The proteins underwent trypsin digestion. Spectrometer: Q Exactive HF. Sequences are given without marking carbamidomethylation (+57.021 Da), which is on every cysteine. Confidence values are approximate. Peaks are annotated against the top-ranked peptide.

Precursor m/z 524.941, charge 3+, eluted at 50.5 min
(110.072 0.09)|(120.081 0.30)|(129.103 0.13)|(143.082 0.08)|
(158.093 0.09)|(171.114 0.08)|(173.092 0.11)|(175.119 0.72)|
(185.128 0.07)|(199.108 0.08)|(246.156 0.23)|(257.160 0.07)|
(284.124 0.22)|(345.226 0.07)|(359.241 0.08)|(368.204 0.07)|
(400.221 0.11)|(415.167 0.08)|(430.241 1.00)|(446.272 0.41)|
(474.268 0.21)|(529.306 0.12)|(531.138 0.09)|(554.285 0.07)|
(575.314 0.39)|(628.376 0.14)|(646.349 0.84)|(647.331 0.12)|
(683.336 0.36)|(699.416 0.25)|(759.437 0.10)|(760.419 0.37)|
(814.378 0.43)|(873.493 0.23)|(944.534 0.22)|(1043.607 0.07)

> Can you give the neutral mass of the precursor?
1571.801 Da, from (m/z − 1.00728) × 3.

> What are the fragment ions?
175.119 y1; 345.226 y3; 446.272 y4; 575.314 y5; 646.349 y6; 759.437 y7; 400.221 b4; 683.336 b7; 814.378 b8; 158.093 y1-17; 257.160 y2-17; 171.114 int(AV); 173.092 int(TA); 185.128 int(LA); 284.124 int(PGE); 415.167 int(PGEM)

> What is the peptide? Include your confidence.
- GKVDPGEMLAETAVR, 98%
Likely interfering peptide: AAAGHPAALLAVVPTGR, 3+, precursor 524.64. Ions: 143.082 b2; 430.241 y4; 529.306 y5; 628.376 y6; 647.331 b8; 699.416 y7; 873.493 b10; 944.534 b11; 1043.607 b12